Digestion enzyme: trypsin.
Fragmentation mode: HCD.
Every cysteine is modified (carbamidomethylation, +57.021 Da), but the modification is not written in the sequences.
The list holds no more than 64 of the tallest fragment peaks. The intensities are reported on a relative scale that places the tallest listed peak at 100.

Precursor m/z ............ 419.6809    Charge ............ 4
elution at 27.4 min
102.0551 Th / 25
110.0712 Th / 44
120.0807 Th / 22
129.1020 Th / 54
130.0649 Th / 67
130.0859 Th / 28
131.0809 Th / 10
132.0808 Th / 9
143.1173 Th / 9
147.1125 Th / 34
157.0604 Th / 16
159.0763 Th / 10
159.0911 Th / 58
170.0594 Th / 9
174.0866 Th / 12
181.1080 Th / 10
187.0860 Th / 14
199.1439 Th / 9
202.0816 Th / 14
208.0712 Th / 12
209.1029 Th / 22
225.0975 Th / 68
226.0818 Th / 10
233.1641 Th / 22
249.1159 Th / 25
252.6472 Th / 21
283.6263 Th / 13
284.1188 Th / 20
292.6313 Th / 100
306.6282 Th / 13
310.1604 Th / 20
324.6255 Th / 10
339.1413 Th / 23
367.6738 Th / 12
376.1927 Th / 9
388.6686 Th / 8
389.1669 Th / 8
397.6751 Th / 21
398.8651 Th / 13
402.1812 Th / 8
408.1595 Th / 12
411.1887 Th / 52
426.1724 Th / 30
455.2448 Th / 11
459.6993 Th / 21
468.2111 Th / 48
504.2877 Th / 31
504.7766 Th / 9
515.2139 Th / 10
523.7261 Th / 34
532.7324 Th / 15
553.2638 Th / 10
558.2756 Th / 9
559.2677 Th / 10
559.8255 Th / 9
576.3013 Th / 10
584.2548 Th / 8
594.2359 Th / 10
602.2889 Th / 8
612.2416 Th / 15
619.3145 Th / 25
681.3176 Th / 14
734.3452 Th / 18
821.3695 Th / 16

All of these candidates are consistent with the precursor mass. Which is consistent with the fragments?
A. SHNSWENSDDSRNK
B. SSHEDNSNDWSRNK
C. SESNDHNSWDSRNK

Selected: A, SHNSWENSDDSRNK.

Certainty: 99%
Fragment matches: 225.0975 = b2 | 159.0911 = immonium W | 129.1020 = y1-18 | 411.1887 = y7^2 | 468.2111 = y8^2 | 110.0712 = immonium H | 147.1125 = y1 | 523.7261 = y9-18^2 | 504.2877 = y4 | 426.1724 = b4 | 130.0859 = y1-17 | 102.0551 = immonium E | 619.3145 = y5 | 339.1413 = b3 | 252.6472 = y4^2 | 459.6993 = y8-17^2 | 310.1604 = y5^2 | 734.3452 = y6 | 821.3695 = y7 | 532.7324 = y9^2 | 202.0816 = int NS | 306.6282 = b5^2 | 367.6738 = y6^2 | 408.1595 = b4-18 | 174.0866 = int NS-28 | 131.0809 = y2^2 | 594.2359 = b5-18 | 402.1812 = y7-18^2 | 602.2889 = y5-17